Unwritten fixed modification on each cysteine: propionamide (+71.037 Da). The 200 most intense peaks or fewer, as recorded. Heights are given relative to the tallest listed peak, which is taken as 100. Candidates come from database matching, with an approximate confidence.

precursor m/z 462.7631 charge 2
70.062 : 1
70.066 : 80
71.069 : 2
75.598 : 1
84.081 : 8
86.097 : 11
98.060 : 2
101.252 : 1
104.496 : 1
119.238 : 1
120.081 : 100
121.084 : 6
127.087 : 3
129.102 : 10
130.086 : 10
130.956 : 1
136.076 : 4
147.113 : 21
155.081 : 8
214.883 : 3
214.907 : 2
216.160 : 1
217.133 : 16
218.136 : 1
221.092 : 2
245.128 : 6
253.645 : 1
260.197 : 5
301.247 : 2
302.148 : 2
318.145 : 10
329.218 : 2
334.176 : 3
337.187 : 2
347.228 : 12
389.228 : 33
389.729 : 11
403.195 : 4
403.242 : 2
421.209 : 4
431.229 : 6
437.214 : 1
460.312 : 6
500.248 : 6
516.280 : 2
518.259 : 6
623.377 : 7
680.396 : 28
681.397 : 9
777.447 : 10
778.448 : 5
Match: FPGYLSIK
Certainty: 99%
PTMs: none
Molecular formula: C46H69N9O11
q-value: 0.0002
Assignments: 70.07 [imm. P]; 71.07 [imm. P 13C]; 84.08 [imm. K-NH3]; 86.10 [imm. L/I]; 120.08 [imm. F]; 121.08 [imm. F 13C]; 127.09 [internal-PG-CO]; 129.10 [y1-H2O]; 130.09 [y1-NH3]; 136.08 [imm. Y]; 147.11 [y1]; 155.08 [internal-PG]; 217.13 [a2]; 218.14 [a2 13C]; 221.09 [internal-GY]; 245.13 [b2]; 260.20 [y2]; 302.15 [b3]; 318.15 [internal-PGY]; 329.22 [y3-H2O]; 334.18 [internal-GYL]; 347.23 [y3]; 389.23 [y7++]; 389.73 [y7++ 13C]; 421.21 [internal-GYLS]; 431.23 [internal-PGYL]; 460.31 [y4]; 518.26 [internal-PGYLS]; 623.38 [y5]; 680.40 [y6]; 681.40 [y6 13C]; 777.45 [y7]; 778.45 [y7 13C]

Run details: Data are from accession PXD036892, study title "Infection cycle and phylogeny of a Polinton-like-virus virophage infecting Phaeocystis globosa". Sample details: method: Q Exactive HF. Protein cleavage by trypsin. Fragmentation by HCD.